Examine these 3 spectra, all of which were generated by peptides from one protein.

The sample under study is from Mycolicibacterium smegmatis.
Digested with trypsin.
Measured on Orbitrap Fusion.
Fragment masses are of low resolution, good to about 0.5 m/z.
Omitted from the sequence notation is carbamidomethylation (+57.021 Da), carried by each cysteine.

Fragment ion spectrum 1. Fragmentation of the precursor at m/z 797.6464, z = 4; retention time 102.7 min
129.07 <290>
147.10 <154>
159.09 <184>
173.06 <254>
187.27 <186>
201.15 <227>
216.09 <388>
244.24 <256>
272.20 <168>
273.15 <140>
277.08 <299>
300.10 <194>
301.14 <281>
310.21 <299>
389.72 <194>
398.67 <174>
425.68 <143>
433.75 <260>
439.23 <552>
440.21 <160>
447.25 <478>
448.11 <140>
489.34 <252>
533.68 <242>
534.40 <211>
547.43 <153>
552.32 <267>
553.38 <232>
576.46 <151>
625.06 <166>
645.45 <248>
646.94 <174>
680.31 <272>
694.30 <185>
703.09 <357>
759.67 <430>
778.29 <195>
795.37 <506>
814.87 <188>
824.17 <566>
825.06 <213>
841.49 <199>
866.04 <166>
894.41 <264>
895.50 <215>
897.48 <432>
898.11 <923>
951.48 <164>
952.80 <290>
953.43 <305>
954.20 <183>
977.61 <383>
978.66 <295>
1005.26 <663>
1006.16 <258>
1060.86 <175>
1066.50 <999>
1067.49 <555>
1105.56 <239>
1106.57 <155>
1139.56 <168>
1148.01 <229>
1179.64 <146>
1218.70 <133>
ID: WDHIQDVGDISQFELDAIKHFFVHYK
Confidence: confident, 99%
Explained peaks:
y1	147.10
y2	310.21
y3	447.25
y7	977.61
y7 2+	489.34
y8	1105.56
y9	1218.70
y10 2+	645.45
y11 2+	703.09
y13 2+	824.17
y14 2+	897.48
y16 2+	1005.26
b3	439.23
b4	552.32
b5	680.31
b6	795.37
b7	894.41
b8	951.48
b9	1066.50
b9 2+	533.68
b10	1179.64
imm W	159.09
b3 iso1	440.21
y3 iso1	448.11
y7 iso1	978.66
b9 iso1	1067.49
y8 iso1	1106.57

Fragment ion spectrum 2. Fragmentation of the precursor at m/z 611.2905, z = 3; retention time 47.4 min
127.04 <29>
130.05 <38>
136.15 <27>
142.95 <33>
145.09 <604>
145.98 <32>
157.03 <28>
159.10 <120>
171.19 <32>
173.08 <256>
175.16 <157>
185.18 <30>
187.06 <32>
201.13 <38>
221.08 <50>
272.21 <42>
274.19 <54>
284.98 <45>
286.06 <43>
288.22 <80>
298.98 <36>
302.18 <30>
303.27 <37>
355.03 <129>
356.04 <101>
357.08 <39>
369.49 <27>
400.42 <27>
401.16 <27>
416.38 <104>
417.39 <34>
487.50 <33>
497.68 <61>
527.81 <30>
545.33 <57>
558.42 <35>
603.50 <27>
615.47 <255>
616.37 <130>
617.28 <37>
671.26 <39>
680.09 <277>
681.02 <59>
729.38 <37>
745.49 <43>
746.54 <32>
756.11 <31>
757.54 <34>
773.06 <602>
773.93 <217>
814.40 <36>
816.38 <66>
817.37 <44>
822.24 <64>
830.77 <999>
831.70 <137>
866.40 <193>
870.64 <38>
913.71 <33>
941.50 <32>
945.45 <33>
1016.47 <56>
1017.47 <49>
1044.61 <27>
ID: TADWEGRAEAEAELQR
Confidence: confident, 99%
Explained peaks:
y1	175.16
y2	303.27
y3	416.38
y4	545.33
y5	616.37
y6	745.49
y8	945.45
y11 2+	615.47
y12 2+	680.09
y13 2+	773.06
y14 2+	830.77
y15 2+	866.40
b2	173.08
b3	288.22
a2	145.09
imm W	159.10
y3 iso1	417.39
y5 iso1	617.28

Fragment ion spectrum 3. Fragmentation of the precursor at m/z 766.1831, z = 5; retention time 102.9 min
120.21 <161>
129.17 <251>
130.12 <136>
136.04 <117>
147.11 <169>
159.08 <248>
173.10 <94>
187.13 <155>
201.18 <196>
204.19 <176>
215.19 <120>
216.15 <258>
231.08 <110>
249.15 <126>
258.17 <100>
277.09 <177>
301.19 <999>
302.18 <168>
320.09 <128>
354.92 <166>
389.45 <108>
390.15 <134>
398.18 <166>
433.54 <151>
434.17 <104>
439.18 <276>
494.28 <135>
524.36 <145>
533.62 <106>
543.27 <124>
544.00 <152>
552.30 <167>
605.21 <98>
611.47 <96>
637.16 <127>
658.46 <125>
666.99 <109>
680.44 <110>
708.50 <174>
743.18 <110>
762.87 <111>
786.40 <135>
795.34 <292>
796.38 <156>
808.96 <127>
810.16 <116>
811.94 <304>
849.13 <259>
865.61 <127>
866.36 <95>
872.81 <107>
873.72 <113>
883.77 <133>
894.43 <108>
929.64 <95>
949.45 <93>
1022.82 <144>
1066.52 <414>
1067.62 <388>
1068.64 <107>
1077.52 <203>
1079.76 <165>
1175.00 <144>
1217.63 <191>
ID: WDHIQDVGDISQFELDAIKHFFVHYKDLEPGK
Confidence: confident, 99%
Explained peaks:
y1	147.11
y2	204.19
y3	301.19
y5	543.27
y6	658.46
y7	786.40
y8	949.45
y9 2+	544.00
y11 2+	666.99
y13 2+	808.96
y15 2+	929.64
y17 2+	1022.82
y20 2+	1217.63
y20 3+	811.94
b3	439.18
b4	552.30
b5	680.44
b6	795.34
b6 2+	398.18
b7	894.43
b9	1066.52
y1-H2O	129.17
y2-NH3	187.13
imm F	120.21
imm Y	136.04
imm W	159.08
b6 iso1	796.38

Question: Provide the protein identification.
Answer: Inorganic pyrophosphatase (ppa, I7FU54).

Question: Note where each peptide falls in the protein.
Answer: WDHIQDVGDISQFELDAIKHFFVHYK (142-167), WDHIQDVGDISQFELDAIKHFFVHYKDLEPGK (142-173), TADWEGRAEAEAELQR (177-192).

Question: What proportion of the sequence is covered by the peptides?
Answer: 48 of the 202 residues, or 24%.